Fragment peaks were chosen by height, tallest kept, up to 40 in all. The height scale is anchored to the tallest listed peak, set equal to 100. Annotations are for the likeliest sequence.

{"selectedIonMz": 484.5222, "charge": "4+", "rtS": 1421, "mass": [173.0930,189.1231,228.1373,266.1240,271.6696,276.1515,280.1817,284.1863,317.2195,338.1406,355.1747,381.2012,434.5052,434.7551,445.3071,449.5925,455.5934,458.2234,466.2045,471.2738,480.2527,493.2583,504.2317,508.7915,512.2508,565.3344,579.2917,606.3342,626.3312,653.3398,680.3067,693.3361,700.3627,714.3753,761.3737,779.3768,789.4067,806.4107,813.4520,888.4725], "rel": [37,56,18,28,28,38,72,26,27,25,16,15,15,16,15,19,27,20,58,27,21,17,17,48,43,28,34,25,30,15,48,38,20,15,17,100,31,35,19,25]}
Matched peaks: y5^2+ 280.1817 | b4 466.2045 | y2 189.1231 | y9^2+ 508.7915 | b6 693.3361 | a2 173.0930 | b7 806.4107 | b5 579.2917 | y7 789.4067 | y5-17^2+ 271.6696 | HQ internal 266.1240 | y10^2+ 565.3344 | y3 317.2195 | y8 888.4725 | b3 338.1406 | KVDD internal 458.2234 | y15^4+ iso1 434.7551 | y4 445.3071 | y15^4+ 434.5052
Sequences that fit:
- AEHQINLIKVDDNKKLG, 99%
Molecular formula: C84H143N25O27; Monoisotopic mass: 1934.0585 Da; Matched intensity: 53%; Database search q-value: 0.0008; Residues the ladder does not order: A1-E2, L16-G17

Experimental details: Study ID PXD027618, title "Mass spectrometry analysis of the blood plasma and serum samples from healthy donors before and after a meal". The sample analysed here came from Homo sapiens. Sample details: material: blood serum; clinical group: healthy; extract: endogenous peptides (below 10 kDa ultrafiltrate, C18 desalted). Enzyme: none (no digestion step). The measurements were made on Q Exactive HF.